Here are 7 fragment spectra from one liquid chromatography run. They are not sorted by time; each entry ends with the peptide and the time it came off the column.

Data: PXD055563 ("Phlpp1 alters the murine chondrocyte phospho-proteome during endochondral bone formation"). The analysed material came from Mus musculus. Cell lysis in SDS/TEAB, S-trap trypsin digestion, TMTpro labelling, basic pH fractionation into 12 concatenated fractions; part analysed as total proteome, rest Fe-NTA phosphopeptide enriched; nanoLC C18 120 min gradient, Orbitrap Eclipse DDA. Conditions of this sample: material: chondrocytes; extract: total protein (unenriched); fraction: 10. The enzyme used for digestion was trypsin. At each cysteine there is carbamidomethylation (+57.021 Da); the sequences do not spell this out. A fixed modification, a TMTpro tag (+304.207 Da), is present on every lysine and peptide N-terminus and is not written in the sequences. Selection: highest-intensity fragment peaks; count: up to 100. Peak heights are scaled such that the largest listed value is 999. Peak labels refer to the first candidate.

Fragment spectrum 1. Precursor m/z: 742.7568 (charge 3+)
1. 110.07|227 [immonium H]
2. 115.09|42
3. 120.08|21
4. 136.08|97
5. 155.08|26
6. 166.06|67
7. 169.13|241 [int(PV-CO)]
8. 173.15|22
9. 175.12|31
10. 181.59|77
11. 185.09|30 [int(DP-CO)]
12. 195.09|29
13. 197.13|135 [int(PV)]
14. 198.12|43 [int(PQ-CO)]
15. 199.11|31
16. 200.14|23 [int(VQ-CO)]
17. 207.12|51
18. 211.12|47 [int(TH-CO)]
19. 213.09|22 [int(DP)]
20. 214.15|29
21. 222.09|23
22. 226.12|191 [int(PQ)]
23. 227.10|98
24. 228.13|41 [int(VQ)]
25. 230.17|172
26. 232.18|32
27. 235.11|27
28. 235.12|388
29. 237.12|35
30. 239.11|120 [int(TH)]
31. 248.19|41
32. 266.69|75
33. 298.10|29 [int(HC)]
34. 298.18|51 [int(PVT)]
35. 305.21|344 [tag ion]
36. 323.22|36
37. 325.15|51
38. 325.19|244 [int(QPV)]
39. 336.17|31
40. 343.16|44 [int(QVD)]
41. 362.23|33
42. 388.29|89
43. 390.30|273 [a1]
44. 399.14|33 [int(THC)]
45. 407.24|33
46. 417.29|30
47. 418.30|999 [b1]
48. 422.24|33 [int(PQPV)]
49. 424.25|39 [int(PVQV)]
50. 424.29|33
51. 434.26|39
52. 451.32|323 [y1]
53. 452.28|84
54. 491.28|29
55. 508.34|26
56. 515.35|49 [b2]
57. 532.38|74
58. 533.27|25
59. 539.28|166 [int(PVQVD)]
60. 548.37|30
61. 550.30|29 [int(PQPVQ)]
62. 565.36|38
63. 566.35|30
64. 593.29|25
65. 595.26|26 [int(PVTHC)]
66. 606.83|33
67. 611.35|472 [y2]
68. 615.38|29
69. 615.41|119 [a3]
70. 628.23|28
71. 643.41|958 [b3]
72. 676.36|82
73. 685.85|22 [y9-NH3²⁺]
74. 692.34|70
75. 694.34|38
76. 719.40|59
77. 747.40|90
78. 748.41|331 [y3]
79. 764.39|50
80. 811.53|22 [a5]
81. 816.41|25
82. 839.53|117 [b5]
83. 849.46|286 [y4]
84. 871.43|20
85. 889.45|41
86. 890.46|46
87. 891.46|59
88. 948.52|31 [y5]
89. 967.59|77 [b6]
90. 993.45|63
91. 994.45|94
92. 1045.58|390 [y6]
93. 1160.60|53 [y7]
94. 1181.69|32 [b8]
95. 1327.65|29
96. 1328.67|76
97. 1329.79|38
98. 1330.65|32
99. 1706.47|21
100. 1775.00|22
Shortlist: {"LPQPVQVDPVTHCK": "very strong, 99%"}
RT: 75.6 min

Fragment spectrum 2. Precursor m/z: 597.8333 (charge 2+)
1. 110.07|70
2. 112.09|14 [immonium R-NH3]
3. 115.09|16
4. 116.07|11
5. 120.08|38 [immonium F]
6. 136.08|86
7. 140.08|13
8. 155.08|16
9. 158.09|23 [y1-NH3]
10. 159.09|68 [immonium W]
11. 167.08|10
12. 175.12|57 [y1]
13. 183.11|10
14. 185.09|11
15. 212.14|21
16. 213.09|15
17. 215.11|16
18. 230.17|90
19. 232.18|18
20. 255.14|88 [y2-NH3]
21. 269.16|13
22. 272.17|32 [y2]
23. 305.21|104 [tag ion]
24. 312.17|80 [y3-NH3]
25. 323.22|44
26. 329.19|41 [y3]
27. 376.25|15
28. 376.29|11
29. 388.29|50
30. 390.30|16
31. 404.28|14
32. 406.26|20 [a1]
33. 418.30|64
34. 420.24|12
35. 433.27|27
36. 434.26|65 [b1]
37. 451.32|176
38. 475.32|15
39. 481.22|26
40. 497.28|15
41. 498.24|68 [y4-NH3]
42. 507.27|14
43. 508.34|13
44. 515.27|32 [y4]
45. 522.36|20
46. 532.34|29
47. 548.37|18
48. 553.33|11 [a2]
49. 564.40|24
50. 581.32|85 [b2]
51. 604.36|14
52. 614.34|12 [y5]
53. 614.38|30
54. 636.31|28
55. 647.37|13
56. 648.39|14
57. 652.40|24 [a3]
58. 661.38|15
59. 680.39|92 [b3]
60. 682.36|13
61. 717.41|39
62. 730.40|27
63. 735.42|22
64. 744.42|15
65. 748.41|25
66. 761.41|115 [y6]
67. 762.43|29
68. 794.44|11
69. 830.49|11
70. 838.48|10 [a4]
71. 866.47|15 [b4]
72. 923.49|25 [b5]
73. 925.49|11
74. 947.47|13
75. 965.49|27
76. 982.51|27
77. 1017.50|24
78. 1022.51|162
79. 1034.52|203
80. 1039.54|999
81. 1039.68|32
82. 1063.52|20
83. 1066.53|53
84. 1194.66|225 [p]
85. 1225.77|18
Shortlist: {"EFVWGPR": "very strong, 99%"}
RT: 81.6 min

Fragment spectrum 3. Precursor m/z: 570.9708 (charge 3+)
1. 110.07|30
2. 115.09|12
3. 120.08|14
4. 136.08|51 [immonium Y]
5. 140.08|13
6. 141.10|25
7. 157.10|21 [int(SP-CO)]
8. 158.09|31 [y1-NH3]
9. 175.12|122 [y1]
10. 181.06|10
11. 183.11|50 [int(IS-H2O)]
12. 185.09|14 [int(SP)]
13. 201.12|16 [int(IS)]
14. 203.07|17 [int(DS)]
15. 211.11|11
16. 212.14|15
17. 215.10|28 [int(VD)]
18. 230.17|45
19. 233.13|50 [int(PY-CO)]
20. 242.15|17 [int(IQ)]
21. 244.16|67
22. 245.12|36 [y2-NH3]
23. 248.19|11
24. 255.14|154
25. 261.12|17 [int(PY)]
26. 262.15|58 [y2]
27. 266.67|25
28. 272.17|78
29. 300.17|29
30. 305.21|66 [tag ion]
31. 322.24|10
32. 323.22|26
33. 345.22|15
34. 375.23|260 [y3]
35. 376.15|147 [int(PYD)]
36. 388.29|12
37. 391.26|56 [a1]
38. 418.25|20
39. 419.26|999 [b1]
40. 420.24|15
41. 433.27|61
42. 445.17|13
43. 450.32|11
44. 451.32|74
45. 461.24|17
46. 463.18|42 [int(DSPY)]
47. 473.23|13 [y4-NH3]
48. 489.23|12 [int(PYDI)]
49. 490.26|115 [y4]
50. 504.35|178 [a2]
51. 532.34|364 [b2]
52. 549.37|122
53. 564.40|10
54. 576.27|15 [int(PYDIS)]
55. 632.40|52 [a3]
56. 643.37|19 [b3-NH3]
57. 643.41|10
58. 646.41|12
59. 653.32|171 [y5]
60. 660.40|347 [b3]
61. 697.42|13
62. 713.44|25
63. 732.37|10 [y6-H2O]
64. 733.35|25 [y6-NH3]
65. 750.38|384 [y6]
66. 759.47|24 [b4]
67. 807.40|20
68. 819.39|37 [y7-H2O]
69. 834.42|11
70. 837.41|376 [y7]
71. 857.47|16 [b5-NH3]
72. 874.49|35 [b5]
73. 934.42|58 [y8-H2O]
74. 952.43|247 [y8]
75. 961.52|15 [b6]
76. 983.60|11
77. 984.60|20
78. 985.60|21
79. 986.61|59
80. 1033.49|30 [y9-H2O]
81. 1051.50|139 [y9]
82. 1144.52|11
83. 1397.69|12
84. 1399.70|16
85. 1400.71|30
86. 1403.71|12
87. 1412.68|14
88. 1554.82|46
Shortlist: {"NIQVDSPYDISR": "very strong, 99%"}
RT: 72.4 min

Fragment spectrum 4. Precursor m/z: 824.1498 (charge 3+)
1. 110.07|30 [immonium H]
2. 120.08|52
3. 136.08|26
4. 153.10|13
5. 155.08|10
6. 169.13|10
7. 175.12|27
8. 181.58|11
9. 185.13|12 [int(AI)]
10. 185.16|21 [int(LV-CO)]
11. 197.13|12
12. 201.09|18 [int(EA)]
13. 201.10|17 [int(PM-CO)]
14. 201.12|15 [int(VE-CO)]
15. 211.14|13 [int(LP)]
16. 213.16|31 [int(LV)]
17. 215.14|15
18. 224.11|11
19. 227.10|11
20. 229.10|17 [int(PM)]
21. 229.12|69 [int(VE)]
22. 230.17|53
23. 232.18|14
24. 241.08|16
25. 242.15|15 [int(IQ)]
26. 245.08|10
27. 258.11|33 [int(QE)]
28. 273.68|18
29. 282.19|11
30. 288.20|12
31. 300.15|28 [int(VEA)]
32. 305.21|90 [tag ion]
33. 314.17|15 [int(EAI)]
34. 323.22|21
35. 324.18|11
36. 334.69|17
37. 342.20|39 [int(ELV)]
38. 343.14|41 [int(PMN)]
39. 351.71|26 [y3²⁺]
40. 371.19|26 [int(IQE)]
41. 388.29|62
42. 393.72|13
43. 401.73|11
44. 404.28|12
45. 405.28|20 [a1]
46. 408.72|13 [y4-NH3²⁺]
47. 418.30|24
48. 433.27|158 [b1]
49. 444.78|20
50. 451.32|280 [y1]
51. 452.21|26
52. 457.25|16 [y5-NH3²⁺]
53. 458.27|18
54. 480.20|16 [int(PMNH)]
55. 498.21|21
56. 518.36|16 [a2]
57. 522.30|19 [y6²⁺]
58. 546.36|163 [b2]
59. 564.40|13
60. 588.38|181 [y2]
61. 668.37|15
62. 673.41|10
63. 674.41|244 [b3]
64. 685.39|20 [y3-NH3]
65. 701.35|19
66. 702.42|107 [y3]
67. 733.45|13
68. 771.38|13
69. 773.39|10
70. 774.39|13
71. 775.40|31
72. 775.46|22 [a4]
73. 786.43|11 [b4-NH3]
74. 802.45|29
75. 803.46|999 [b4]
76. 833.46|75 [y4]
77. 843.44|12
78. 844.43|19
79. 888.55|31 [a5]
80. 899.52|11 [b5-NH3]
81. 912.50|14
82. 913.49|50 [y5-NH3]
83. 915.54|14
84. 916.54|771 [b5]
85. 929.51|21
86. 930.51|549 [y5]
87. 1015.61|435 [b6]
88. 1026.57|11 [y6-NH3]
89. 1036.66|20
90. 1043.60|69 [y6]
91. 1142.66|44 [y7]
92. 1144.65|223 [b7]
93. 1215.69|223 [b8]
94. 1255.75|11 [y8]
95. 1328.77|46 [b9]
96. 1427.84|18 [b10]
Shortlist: {"QIQELVEAIVLPMNHK": "very strong, 99%"}
RT: 125.4 min

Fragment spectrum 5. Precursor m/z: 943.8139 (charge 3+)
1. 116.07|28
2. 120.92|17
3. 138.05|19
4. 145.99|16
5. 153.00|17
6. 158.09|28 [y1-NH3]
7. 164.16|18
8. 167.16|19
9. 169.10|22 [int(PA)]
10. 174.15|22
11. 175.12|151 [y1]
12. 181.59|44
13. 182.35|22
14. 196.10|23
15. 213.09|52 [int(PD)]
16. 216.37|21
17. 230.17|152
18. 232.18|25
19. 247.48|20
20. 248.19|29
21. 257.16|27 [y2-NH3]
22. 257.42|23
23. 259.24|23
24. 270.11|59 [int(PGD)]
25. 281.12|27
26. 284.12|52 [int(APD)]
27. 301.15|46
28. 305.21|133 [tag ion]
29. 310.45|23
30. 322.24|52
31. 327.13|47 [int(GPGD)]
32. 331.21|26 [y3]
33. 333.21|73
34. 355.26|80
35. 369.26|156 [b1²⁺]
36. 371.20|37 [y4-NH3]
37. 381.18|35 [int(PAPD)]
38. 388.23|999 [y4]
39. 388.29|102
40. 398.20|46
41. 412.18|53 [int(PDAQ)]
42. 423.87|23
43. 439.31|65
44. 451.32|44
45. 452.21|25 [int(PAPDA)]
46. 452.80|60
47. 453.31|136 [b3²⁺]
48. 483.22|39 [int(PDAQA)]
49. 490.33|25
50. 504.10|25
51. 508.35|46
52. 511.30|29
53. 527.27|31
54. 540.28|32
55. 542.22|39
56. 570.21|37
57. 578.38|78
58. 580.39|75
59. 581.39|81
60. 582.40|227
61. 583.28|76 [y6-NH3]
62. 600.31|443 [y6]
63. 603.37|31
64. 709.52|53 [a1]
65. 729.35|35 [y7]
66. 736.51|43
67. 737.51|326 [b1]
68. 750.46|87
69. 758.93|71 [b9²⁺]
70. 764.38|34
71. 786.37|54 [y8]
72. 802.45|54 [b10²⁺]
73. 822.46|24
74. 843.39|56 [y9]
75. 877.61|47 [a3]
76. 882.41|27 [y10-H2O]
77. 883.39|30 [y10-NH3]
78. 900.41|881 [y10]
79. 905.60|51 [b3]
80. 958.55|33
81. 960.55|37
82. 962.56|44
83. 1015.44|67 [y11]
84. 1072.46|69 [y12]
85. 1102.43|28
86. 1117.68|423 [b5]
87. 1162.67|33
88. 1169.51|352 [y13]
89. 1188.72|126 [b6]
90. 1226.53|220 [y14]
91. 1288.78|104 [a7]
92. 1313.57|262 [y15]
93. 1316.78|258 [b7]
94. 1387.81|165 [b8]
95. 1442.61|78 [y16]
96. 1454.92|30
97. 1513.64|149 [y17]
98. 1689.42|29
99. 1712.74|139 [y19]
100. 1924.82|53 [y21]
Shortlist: {"KPAPDAQAESGPGDGGGEPDGGVR": "very strong, 99%"}
RT: 46.6 min

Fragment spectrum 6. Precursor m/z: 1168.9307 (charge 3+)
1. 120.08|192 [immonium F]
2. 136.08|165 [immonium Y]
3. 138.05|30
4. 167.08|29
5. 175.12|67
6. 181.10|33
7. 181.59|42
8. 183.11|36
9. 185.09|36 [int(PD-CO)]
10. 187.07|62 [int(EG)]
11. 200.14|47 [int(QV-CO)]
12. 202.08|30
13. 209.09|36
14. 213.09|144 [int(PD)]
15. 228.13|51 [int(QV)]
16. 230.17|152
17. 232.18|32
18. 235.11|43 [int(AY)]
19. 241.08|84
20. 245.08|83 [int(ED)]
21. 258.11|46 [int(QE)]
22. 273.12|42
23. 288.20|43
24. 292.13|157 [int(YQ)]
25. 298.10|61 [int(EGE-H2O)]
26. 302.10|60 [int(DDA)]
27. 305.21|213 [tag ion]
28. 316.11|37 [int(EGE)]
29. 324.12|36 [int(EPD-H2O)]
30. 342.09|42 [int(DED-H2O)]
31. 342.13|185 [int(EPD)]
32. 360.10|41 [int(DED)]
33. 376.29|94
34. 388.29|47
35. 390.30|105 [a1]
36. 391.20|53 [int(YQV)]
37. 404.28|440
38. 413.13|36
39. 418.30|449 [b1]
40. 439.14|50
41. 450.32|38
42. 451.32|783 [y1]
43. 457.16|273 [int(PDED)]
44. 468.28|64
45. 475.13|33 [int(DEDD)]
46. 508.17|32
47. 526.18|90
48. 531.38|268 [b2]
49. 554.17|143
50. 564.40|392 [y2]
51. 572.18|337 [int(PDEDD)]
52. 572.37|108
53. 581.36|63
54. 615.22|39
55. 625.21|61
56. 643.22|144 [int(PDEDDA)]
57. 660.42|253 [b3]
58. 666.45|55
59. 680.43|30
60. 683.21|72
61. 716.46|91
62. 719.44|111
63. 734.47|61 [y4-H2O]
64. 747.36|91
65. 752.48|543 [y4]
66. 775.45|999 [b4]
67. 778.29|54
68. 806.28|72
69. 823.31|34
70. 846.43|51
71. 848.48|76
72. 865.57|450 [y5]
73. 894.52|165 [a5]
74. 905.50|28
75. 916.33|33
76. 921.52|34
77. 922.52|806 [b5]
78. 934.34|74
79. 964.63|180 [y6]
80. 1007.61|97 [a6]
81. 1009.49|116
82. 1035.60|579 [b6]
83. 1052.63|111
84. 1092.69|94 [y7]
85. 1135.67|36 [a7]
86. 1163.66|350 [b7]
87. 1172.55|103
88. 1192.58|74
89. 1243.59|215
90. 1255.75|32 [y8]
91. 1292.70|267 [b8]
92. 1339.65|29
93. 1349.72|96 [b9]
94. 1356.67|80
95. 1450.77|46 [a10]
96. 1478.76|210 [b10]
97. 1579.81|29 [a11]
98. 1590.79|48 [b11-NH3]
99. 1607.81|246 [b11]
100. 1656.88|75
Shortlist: {"LLEDFLQEGEEPDEDDAYQVLSTLK": "very strong, 99%"}
RT: 129.1 min

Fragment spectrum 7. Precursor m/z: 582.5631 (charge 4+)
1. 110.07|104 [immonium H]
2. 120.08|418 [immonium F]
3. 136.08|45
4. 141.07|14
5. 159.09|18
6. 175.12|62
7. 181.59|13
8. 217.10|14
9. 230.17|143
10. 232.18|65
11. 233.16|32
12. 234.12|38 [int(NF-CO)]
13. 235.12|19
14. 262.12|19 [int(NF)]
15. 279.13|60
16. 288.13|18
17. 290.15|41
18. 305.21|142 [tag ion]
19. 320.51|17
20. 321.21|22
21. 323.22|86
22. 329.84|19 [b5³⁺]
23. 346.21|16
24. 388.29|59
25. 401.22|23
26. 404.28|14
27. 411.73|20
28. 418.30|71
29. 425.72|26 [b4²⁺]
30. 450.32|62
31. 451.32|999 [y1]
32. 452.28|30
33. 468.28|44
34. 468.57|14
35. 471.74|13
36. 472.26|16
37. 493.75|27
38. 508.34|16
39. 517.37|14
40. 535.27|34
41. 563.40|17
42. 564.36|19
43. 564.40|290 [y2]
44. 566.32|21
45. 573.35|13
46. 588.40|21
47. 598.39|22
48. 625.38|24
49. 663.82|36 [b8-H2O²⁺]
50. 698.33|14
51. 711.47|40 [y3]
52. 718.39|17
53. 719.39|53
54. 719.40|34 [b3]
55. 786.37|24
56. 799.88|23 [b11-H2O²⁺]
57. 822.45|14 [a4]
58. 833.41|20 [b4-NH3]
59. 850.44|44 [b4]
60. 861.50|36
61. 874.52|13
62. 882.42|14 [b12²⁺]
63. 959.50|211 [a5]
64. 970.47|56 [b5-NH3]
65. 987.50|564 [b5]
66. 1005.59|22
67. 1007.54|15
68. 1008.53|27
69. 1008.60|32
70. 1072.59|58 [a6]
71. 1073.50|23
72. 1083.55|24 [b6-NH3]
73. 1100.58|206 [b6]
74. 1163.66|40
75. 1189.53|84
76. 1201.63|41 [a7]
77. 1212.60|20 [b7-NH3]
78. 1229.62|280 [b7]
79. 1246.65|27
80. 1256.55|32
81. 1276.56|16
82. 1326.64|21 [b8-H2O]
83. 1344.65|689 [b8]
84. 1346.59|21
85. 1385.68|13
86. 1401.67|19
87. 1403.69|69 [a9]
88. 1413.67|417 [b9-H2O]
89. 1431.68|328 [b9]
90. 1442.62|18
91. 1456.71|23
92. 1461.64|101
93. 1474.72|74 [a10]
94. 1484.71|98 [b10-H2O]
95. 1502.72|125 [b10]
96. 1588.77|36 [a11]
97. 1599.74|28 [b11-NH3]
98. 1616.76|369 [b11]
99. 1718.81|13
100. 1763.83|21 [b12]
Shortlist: {"REEMHLEDSANFIK": "very strong, 99%"}
RT: 70.8 min